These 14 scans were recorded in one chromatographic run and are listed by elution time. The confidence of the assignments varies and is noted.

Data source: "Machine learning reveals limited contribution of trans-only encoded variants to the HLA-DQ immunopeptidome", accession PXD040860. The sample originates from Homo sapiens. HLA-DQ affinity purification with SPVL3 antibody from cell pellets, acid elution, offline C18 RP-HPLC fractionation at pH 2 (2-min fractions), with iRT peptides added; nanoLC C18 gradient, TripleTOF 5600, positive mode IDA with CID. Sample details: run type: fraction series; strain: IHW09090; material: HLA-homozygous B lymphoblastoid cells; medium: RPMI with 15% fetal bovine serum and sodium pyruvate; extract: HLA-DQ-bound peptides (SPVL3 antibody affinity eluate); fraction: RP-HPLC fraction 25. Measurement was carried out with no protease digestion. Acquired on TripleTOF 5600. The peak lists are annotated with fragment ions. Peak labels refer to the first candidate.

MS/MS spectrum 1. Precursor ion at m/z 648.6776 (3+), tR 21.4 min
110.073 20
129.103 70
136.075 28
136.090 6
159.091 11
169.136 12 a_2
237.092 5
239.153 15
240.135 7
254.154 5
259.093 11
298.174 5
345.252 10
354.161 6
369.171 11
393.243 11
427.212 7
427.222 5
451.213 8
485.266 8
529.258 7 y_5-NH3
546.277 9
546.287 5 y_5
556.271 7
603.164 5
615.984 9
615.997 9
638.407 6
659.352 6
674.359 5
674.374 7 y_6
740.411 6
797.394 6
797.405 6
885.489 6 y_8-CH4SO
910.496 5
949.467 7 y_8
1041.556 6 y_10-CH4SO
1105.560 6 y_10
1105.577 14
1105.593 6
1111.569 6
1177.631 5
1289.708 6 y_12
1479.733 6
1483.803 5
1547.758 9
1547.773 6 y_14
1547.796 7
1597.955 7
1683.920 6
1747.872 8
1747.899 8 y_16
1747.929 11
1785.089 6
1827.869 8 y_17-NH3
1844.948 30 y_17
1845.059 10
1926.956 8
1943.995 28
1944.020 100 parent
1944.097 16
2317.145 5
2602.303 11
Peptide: VPSLEELAGVM(ox)QKGLKDN (prob. 0.90)
Residues the ladder does not order: S3-L4, L7-A8, G9-V10, M11-Q12, G14-N18

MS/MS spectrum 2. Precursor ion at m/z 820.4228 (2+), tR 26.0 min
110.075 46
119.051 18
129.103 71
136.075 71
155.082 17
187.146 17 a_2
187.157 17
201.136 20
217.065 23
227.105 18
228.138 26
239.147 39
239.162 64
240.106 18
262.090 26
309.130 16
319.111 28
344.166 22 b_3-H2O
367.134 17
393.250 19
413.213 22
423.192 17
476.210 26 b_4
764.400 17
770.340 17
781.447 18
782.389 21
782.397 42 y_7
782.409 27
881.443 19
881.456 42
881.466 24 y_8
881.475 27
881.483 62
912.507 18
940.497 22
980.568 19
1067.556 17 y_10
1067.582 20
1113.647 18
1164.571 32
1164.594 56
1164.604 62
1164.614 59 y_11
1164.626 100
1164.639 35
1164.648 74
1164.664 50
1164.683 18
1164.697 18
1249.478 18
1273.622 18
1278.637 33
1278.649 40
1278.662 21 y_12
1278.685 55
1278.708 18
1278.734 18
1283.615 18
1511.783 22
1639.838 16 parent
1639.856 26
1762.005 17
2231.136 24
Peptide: ITM(ox)NPSVVQRAFGGF (prob. 0.90)
Residues the ladder does not order: I1-M3, S6-V7, Q9-F15

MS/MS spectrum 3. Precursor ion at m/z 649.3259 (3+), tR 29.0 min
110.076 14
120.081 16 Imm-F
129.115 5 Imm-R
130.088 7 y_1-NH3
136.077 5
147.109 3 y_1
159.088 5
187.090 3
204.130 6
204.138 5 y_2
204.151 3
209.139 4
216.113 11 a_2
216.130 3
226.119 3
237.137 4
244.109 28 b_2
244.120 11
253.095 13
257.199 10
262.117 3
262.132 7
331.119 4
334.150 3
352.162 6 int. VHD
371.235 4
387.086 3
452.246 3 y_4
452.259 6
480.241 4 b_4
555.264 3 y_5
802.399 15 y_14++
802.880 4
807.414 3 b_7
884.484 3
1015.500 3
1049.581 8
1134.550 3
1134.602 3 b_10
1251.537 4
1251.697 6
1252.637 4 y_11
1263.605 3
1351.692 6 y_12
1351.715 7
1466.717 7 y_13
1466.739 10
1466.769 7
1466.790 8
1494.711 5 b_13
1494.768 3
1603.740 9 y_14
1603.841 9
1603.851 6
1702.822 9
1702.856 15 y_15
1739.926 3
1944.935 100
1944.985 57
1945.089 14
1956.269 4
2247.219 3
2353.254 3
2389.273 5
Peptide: GWVHDVLGRNWACFTGK (prob. 0.99)
Residues the ladder does not order: G1-W2, G8-N10, W11-A12, F14-T15

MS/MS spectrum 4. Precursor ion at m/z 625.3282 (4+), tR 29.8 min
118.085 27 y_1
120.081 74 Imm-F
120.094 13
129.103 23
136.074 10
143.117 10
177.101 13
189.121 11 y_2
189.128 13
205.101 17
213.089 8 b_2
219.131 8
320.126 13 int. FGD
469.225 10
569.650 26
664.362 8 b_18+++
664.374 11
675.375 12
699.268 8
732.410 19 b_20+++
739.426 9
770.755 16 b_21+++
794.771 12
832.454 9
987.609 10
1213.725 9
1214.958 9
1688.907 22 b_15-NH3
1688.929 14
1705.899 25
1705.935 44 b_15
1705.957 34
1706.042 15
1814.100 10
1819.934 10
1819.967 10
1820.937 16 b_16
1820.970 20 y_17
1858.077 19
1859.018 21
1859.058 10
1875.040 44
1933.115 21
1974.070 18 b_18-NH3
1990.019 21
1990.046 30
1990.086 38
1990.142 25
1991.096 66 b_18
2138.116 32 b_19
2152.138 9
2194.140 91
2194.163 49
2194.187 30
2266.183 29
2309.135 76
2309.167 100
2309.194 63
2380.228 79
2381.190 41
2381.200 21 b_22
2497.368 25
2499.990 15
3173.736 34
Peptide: DPHDGRRLAVRFTALDLGFGDAV (prob. 0.90)
Residues the ladder does not order: D1-P2, H3-R6, R7-L15, L17-G18

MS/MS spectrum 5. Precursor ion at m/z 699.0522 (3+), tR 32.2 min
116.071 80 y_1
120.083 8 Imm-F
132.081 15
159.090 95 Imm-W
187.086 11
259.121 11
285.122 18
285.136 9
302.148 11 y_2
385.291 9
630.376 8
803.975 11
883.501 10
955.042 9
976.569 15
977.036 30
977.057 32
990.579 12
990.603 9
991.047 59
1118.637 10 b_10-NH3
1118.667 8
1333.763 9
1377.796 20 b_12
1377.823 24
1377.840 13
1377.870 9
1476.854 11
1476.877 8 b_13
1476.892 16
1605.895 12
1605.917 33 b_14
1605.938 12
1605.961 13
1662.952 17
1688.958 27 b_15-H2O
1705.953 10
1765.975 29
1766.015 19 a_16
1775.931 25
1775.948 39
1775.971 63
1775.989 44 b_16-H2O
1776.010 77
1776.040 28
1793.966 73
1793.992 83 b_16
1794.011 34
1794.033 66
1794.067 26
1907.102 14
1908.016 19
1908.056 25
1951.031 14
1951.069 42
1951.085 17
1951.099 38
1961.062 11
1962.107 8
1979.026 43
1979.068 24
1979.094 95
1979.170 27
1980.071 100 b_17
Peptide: TPPRLVAPRFLEVETSWP (prob. 0.90)
Residues the ladder does not order: T1-E12, T15-S16

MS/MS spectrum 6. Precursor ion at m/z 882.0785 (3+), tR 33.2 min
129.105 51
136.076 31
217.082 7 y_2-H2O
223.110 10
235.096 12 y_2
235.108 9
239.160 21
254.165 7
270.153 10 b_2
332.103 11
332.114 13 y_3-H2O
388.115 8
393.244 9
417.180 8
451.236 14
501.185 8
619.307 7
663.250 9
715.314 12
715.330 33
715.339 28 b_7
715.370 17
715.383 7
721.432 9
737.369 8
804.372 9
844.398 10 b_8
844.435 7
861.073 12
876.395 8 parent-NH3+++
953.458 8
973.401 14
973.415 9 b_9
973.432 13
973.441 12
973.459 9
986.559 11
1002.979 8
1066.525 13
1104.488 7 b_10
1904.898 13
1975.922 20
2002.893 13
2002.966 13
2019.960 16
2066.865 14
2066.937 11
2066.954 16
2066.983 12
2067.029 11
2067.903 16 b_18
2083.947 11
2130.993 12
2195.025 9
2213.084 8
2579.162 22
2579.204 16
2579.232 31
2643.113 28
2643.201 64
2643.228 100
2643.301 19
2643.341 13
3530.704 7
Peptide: (ac)-ARGSVSDEEMM(ox)ELREAFAKVDTD (prob. 0.75) / (ac)-ARGSVSDEEM(ox)MELREAFAKVDTD (prob. 0.15)
Localization is not certain.

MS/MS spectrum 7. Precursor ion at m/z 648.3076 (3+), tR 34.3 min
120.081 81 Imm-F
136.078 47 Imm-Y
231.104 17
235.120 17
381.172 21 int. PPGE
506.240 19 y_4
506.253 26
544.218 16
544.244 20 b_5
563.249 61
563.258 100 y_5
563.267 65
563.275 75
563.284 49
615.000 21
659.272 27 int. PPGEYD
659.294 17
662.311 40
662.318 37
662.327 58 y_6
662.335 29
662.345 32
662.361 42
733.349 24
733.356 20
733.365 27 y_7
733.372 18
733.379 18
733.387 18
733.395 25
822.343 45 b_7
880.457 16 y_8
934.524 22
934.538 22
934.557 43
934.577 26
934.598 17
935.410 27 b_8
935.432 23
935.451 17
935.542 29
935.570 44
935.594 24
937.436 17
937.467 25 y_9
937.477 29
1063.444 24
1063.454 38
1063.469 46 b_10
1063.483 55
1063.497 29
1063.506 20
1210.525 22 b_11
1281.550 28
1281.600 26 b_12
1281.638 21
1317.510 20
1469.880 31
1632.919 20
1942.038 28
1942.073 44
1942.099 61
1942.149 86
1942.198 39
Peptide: YPPGEYDLAGFAVGAMER (prob. 0.99)
Residues the ladder does not order: Y1-E5, Y6-D7, A15-R18

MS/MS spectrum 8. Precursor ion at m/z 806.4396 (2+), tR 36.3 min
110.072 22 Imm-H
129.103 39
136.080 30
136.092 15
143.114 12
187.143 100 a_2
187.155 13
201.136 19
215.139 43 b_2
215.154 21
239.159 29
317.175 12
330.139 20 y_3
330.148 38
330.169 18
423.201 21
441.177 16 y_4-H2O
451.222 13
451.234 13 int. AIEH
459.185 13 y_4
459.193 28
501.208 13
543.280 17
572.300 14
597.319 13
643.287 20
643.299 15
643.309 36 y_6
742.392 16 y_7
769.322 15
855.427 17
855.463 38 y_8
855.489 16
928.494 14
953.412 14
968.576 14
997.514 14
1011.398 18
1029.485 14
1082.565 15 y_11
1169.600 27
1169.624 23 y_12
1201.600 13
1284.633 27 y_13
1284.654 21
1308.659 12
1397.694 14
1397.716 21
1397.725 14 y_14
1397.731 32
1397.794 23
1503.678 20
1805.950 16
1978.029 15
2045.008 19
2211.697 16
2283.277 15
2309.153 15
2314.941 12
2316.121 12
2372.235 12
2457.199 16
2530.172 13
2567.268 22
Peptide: TILDSGGIIVAIEHSS (prob. 0.99)
Residues the ladder does not order: T1-I2, G6-I8, A11-I12, H14-S16

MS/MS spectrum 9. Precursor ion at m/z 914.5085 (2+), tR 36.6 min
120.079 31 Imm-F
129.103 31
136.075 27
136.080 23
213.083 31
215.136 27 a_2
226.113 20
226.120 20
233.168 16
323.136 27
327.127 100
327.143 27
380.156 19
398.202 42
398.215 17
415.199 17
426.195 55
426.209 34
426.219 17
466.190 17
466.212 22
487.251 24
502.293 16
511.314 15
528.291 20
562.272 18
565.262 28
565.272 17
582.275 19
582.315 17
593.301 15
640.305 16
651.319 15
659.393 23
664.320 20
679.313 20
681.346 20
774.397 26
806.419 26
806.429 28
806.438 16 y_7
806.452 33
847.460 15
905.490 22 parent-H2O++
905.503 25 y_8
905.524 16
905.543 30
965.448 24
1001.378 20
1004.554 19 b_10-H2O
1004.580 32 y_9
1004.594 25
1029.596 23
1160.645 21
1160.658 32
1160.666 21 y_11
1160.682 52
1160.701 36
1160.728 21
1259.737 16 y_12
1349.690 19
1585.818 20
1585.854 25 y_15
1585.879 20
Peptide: LEPDNVGVVVFGNDKLI (prob. 0.90)
Residues the ladder does not order: L1-E2, P3-N5, G7-V8, F11-I17

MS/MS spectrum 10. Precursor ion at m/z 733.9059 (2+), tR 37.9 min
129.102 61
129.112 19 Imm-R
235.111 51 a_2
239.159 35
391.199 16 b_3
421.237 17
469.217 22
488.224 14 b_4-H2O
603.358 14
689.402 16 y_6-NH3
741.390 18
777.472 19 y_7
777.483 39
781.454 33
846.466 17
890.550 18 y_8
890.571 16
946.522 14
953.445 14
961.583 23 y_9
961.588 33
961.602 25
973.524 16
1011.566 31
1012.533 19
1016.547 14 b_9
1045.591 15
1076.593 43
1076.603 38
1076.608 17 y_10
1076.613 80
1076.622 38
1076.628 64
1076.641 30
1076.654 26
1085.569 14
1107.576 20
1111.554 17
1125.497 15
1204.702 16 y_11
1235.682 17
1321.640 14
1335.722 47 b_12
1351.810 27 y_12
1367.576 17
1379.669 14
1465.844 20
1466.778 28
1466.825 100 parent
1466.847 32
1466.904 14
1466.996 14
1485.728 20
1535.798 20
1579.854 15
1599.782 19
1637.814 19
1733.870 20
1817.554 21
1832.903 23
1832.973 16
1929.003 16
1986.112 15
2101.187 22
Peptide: DFKDALARVYGVI (prob. 0.99)
Residues the ladder does not order: A7-V9, Y10-V12

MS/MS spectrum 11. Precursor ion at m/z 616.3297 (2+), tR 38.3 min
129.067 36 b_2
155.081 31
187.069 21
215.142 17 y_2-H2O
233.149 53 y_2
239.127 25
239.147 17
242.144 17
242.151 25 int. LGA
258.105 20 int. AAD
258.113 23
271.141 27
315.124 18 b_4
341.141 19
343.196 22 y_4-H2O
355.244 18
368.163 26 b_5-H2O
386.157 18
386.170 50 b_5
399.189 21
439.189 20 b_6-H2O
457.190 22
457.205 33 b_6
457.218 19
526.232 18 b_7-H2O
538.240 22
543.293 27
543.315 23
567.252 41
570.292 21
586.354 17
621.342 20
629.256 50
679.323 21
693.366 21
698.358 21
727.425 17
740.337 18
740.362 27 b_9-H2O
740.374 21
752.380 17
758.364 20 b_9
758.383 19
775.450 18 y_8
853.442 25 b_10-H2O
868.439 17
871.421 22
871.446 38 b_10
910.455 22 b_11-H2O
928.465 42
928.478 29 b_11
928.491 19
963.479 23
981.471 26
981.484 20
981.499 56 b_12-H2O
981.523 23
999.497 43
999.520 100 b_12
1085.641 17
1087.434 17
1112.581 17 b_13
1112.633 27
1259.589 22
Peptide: GAADAASTLLGAIT (prob. 0.99)
Residues the ladder does not order: G1-A2, A3-D4, S7-L9

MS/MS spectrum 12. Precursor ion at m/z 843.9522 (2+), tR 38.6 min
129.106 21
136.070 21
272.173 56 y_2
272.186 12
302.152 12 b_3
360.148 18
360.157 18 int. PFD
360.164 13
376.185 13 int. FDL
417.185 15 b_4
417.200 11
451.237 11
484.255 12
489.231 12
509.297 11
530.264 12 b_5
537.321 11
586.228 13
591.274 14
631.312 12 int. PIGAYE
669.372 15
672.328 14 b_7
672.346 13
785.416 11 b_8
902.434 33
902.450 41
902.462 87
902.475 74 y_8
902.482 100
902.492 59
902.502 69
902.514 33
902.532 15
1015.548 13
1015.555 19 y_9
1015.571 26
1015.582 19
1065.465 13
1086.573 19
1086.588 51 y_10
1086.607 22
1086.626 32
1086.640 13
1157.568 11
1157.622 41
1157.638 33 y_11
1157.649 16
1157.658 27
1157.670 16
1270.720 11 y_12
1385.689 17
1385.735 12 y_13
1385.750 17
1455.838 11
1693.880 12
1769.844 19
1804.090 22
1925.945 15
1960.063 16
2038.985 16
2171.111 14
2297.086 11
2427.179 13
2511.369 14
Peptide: GPFDLAAIPIGAYEPR (prob. 0.90)
Residues the ladder does not order: G1-F3, P9-E14, P15-R16

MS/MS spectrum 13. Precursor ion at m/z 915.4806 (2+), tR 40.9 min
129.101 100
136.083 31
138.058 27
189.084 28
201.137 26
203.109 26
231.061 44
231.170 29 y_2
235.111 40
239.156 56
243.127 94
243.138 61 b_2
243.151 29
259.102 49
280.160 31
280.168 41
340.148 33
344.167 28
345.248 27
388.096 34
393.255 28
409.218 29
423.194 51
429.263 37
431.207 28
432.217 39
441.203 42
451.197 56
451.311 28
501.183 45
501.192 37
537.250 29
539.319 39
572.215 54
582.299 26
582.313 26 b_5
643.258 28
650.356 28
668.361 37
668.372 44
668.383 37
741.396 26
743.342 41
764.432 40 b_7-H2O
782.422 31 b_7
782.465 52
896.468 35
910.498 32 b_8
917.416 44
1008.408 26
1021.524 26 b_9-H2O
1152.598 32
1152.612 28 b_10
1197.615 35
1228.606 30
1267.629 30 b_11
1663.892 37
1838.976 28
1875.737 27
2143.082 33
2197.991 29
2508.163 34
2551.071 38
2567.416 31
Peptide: LEEPLSLQELDTSSGVL (prob. 0.90)
Residues the ladder does not order: L1-E2, E3-L5, S6-L7, E9-L10, T12-G15, V16-L17

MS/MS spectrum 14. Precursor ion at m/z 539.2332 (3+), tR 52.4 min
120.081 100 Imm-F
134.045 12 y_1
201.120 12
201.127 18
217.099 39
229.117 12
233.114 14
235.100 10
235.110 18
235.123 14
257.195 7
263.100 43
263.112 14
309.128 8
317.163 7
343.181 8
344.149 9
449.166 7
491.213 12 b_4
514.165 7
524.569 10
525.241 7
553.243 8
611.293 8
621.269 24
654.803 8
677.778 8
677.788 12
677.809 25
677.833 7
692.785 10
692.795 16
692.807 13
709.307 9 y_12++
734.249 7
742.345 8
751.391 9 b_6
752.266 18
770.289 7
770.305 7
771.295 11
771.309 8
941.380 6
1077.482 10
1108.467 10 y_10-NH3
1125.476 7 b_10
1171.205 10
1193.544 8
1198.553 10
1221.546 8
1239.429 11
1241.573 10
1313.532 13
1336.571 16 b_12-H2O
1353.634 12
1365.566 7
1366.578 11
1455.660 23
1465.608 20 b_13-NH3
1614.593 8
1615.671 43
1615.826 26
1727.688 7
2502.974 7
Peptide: TPEYFLEACADNKD (prob. 0.80) / TPDGASRSSHEPMED (prob. 0.10)
More than one peptide fits the precursor and some of the fragments.